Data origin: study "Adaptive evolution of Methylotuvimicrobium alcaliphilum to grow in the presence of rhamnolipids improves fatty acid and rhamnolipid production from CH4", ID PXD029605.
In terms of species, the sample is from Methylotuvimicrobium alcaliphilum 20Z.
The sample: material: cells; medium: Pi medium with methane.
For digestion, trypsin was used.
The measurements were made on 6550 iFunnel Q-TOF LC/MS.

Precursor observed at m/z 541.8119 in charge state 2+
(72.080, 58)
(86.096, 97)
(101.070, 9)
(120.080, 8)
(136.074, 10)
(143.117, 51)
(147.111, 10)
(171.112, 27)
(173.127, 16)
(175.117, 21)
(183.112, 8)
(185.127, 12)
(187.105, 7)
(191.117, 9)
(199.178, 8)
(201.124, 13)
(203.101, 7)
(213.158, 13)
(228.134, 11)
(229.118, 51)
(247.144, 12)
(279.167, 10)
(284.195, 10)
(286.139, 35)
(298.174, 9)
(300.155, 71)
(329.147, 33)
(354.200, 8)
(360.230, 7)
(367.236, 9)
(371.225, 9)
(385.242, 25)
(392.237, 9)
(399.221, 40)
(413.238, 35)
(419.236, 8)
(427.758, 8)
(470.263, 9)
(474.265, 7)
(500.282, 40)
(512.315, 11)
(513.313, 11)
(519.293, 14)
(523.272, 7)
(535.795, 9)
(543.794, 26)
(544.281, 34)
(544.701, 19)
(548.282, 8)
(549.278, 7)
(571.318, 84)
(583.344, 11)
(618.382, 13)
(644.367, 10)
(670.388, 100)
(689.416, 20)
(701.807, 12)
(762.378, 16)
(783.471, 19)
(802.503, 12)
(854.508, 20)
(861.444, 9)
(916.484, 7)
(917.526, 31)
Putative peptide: IDALVAPLDR (prob. 99%)
Monoisotopic mass: 1081.6132 Da
Precursor mass error: -3.6 ppm
Backbone bonds with an ion: 6 of 9
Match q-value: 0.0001
From protein: 3-isopropylmalate dehydratase small subunit (leuD, G4SVV5)
Location: 7-16
Organism: Methylotuvimicrobium alcaliphilum
Assigned peaks: {"72.080": "imm V", "86.096": "imm L/I", "143.117": "VA-CO internal", "171.112": "VA internal", "175.117": "y1", "185.127": "AL internal", "201.124": "a2", "213.158": "LV internal", "229.118": "b2", "284.195": "ALV internal", "300.155": "b3", "385.242": "a4", "392.237": "y7++", "399.221": "DALV internal", "413.238": "b4", "427.758": "y8++", "500.282": "y4", "571.318": "y5", "583.344": "b6", "670.388": "y6", "783.471": "y7", "854.508": "y8"}